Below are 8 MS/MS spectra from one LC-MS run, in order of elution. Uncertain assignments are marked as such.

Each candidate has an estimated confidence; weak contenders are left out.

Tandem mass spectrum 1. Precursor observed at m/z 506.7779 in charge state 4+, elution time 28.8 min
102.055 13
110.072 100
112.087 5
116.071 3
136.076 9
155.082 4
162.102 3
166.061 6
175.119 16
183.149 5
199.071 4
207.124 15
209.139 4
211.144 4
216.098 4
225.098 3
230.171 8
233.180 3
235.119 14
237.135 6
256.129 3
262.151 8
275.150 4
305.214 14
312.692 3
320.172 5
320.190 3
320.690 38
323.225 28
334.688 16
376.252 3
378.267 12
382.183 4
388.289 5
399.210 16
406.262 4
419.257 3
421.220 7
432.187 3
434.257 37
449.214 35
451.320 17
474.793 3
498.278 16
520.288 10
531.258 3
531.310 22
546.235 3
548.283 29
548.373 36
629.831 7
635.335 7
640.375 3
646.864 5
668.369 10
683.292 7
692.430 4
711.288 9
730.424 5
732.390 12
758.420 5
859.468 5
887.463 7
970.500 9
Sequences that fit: {"[TMTpro]-RYEVPLETPHVHSR": "high"}
Ions assigned:
- 175.12: y1+
- 262.15: y2+
- 399.21: y3+
- 498.28: y4+
- 635.34: y5+
- 732.39: y6+
- 312.69: b2++
- 646.86: b8++
- 382.18: y3-NH3+
- 102.06: imm. E
- 110.07: imm. H
- 112.09: imm. R-NH3
- 136.08: imm. Y
- 305.21: tag ion

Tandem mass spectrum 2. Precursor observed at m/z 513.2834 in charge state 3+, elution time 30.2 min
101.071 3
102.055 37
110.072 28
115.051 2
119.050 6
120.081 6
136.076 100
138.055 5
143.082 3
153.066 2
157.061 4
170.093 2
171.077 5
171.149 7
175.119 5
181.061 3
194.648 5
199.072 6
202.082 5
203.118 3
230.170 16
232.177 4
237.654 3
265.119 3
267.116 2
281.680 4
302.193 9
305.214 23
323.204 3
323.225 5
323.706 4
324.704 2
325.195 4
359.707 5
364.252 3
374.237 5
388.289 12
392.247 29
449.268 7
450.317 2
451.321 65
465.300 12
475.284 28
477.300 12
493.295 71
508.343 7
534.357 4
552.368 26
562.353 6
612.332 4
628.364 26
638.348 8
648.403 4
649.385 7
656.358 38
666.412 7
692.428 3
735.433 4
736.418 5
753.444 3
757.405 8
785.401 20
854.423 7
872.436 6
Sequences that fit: {"[TMTpro]-STYESNTK[TMTpro]": "high"}
Ions assigned:
- 451.32: y1+
- 552.37: y2+
- 666.41: y3+
- 753.44: y4+
- 392.25: b1+
- 493.30: b2+
- 656.36: b3+
- 785.40: b4+
- 872.44: b5+
- 534.36: y2-H2O+
- 648.40: y3-H2O+
- 649.39: y3-NH3+
- 324.70: y3-H2O++
- 325.20: y3-NH3++
- 735.43: y4-H2O+
- 736.42: y4-NH3+
- 475.28: b2-H2O+
- 638.35: b3-H2O+
- 854.42: b5-H2O+
- 364.25: a1+
- 465.30: a2+
- 628.36: a3+
- 757.41: a4+
- 202.08: int. SN
- 265.12: int. TY
- 102.06: imm. E
- 136.08: imm. Y
- 305.21: tag ion

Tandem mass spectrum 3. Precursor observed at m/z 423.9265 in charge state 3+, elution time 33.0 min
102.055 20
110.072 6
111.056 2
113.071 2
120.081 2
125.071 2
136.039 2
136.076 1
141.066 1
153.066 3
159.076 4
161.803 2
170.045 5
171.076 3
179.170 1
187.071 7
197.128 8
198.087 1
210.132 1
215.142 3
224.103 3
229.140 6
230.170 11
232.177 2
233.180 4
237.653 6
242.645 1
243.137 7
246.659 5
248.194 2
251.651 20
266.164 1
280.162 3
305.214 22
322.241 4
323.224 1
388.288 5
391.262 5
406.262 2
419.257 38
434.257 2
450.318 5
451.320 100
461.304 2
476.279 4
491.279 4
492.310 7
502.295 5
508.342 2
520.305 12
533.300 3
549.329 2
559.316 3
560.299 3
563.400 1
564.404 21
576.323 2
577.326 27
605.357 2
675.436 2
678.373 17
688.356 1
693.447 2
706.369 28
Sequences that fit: {"[TMTpro]-ASGGEIK[TMTpro]": "fairly high"}
Ions assigned:
- 451.32: y1+
- 564.40: y2+
- 693.45: y3+
- 520.31: b3+
- 577.33: b4+
- 706.37: b5+
- 675.44: y3-H2O+
- 502.30: b3-H2O+
- 559.32: b4-H2O+
- 688.36: b5-H2O+
- 492.31: a3+
- 549.33: a4+
- 678.37: a5+
- 159.08: int. GE-CO
- 187.07: int. GE
- 102.06: imm. E
- 305.21: tag ion

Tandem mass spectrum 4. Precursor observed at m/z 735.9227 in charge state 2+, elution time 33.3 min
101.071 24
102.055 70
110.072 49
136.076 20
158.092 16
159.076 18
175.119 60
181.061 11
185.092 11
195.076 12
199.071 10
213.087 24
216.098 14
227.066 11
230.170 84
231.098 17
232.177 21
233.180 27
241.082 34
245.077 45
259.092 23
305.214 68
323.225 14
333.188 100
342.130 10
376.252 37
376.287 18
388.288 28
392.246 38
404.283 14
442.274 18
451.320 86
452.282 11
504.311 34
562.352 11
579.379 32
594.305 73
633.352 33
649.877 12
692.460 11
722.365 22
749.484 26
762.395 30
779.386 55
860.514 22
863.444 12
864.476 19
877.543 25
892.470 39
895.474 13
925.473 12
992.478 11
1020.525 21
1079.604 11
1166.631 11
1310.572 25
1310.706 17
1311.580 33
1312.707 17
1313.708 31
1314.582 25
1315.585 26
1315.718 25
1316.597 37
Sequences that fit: {"[TMTpro]-SSDQGLQK[TMTpro]": "high"}
Ions assigned:
- 451.32: y1+
- 579.38: y2+
- 692.46: y3+
- 749.48: y4+
- 877.54: y5+
- 1079.60: y7+
- 392.25: b1+
- 594.31: b3+
- 722.37: b4+
- 779.39: b5+
- 892.47: b6+
- 1020.53: b7+
- 562.35: y2-NH3+
- 860.51: y5-NH3+
- 864.48: a6+
- 101.07: imm. Q
- 305.21: tag ion

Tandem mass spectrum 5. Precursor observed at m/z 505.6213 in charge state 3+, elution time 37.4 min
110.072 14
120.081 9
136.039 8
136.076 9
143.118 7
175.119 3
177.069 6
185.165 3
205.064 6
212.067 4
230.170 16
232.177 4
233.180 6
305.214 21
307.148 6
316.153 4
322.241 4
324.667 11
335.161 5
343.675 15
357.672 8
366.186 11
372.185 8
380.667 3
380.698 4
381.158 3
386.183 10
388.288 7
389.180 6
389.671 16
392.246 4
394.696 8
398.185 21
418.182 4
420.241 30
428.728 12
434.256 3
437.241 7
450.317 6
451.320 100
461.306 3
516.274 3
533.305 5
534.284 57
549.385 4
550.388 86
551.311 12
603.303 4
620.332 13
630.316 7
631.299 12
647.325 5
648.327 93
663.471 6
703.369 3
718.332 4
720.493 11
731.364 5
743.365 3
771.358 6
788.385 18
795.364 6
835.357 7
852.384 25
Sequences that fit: {"[TMTpro]-DNNM[Oxidation]GLVK[TMTpro]": "high"}
Ions assigned:
- 451.32: y1+
- 550.39: y2+
- 663.47: y3+
- 720.49: y4+
- 420.24: b1+
- 534.28: b2+
- 648.33: b3+
- 795.36: b4+
- 852.38: b5+
- 516.27: b2-H2O+
- 630.32: b3-H2O+
- 631.30: b3-NH3+
- 731.36: b4-CH4SO+
- 788.39: b5-CH4SO+
- 835.36: b5-NH3+
- 392.25: a1+
- 620.33: a3+
- 177.07: int. M[Oxidation]G-CO
- 205.06: int. M[Oxidation]G
- 305.21: tag ion

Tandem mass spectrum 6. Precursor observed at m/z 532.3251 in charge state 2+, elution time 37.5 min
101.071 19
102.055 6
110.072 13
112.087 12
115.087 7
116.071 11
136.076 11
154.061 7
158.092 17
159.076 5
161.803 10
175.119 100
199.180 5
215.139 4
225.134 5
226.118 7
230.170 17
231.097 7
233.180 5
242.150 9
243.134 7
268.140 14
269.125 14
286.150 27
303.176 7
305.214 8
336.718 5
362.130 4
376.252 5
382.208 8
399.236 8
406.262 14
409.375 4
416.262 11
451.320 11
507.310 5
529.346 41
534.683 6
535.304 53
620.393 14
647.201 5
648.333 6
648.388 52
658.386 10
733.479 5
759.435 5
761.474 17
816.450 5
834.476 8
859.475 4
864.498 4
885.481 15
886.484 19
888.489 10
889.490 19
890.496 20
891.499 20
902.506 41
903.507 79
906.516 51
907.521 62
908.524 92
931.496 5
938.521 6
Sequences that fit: {"[TMTpro]-TELLAGR": "low", "[TMTpro]-ETLLAGR": "very low"}
Ions assigned for the leading candidate:
- 175.12: y1+
- 303.18: y3+
- 416.26: y4+
- 529.35: y5+
- 658.39: y6+
- 406.26: b1+
- 535.30: b2+
- 648.39: b3+
- 761.47: b4+
- 158.09: y1-NH3+
- 286.15: y3-NH3+
- 399.24: y4-NH3+
- 507.31: a2+
- 620.39: a3+
- 733.48: a4+
- 242.15: int. LAG
- 102.06: imm. E
- 112.09: imm. R-NH3
- 305.21: tag ion

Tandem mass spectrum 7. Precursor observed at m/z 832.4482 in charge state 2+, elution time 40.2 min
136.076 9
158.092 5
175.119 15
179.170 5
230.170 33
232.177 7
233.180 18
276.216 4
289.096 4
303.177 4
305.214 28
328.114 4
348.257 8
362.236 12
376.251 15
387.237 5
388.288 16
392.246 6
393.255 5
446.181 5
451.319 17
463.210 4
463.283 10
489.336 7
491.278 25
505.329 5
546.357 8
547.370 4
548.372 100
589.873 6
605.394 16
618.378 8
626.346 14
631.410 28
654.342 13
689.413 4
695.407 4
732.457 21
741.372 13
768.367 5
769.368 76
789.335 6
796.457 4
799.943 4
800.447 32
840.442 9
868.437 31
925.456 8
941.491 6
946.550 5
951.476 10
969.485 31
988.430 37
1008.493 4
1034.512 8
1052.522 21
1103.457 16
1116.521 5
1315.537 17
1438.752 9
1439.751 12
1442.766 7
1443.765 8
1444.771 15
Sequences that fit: {"[TMTpro]-GEYDVTM[Oxidation]PK[TMTpro]": "high"}
Ions assigned:
- 451.32: y1+
- 548.37: y2+
- 695.41: y3+
- 796.46: y4+
- 362.24: b1+
- 491.28: b2+
- 654.34: b3+
- 769.37: b4+
- 868.44: b5+
- 969.49: b6+
- 1116.52: b7+
- 631.41: y3-CH4SO+
- 732.46: y4-CH4SO+
- 946.55: y6-CH4SO+
- 951.48: b6-H2O+
- 1052.52: b7-CH4SO+
- 463.28: a2+
- 626.35: a3+
- 741.37: a4+
- 840.44: a5+
- 941.49: a6+
- 800.45: prec-CH4SO++
- 136.08: imm. Y
- 305.21: tag ion

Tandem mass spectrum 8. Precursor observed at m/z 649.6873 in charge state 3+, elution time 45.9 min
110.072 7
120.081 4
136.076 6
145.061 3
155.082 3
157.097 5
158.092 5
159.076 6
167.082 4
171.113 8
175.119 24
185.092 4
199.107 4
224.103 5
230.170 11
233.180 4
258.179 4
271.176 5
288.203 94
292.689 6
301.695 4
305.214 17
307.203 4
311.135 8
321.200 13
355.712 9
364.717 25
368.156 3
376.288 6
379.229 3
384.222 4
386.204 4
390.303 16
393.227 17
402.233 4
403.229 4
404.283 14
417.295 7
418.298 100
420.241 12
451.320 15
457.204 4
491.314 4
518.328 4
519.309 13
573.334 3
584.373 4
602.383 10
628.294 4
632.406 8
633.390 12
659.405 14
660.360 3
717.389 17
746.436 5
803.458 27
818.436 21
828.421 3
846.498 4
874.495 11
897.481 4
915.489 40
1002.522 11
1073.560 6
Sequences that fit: {"[TMTpro]-LPSGSGAASPTGSAVDIR": "high"}
Ions assigned:
- 175.12: y1+
- 288.20: y2+
- 403.23: y3+
- 573.33: y5+
- 717.39: y7+
- 818.44: y8+
- 915.49: y9+
- 1002.52: y10+
- 1073.56: y11+
- 418.30: b1+
- 602.38: b3+
- 659.41: b4+
- 746.44: b5+
- 803.46: b6+
- 874.50: b7+
- 158.09: y1-NH3+
- 271.18: y2-NH3+
- 386.20: y3-NH3+
- 897.48: y9-H2O+
- 584.37: b3-H2O+
- 390.30: a1+
- 846.50: a7+
- 145.06: int. SG
- 157.10: int. PS-CO
- 159.08: int. AS
- 167.08: int. PS-H2O
- 171.11: int. AV
- 185.09: int. PS
- 199.11: int. PT
- 457.20: int. PSGSGA
- 305.21: tag ion

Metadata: The sample is from Homo sapiens. PC3 cells treated with gemfibrozil or DMSO, heat-challenged at several temperatures, soluble proteins digested, TMT16 labelled and pooled per temperature, fractionated offline, analysed on a Q Exactive. Recorded for this sample: strain: PC3; fraction: 8. The proteins were cleaved with trypsin. The peptide ions were fragmented by HCD; the mass spectrometer was Q Exactive.